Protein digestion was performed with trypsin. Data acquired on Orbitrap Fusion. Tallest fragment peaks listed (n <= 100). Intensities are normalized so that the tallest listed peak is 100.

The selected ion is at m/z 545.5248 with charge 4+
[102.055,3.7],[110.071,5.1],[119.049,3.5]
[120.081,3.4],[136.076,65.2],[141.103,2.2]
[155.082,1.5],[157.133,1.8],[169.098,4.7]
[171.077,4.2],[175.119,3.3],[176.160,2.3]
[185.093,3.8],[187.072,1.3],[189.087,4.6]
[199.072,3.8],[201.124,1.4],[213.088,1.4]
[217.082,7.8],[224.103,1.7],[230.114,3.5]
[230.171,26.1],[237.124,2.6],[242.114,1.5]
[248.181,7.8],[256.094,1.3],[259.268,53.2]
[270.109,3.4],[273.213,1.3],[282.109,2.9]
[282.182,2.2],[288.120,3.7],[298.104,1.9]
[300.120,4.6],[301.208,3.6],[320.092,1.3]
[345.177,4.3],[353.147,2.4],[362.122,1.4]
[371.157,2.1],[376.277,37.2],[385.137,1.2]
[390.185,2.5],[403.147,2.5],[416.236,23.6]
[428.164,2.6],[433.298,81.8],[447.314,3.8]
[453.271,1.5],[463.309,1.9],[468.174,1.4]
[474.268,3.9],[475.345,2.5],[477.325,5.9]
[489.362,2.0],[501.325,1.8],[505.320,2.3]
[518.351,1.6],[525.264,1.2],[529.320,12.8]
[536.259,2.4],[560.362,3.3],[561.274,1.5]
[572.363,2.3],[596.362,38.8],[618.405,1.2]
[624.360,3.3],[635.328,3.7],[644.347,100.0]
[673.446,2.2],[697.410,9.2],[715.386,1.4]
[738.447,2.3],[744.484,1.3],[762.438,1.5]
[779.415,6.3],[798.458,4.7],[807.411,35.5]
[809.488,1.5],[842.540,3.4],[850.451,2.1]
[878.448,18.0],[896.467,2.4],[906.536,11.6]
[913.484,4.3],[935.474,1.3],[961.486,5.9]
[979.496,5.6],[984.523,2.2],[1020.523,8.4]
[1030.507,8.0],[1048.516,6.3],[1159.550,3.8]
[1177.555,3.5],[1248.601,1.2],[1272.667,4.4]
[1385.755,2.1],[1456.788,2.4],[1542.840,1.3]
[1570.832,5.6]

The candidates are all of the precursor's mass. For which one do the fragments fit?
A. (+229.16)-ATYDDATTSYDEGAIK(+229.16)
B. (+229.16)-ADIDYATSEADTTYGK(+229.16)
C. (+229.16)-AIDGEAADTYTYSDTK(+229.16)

(+229.16)-ADIDYATSEADTTYGK(+229.16) (B). How many b and y ions does each candidate match? 3 for A, 14 for B and 5 for C.

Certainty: high, 99%
Labelled peaks: {"b4": 644.347, "y2": 433.298, "imm Y": 136.076, "y3": 596.362, "y1": 376.277, "b5": 807.411, "cleaved tag": 230.171, "b2": 416.236, "b6": 878.448, "b3": 529.320, "y4": 697.410, "SE internal": 217.082, "a5": 779.415, "b8-H2O": 1048.516, "b7-H2O": 961.486, "b7": 979.496, "y5": 798.458, "TS internal": 189.087, "y6": 913.484, "TS-H2O internal": 171.077, "SE-H2O internal": 199.072, "imm E": 102.055, "SEA internal": 288.120, "b1": 301.208, "b9-H2O": 1177.555, "SEA-H2O internal": 270.109, "SEAD internal": 403.147, "y6-NH3": 896.467, "y7": 984.523, "a6": 850.451, "a3": 501.325, "a1": 273.213, "AD internal": 187.072, "b10-H2O": 1248.601}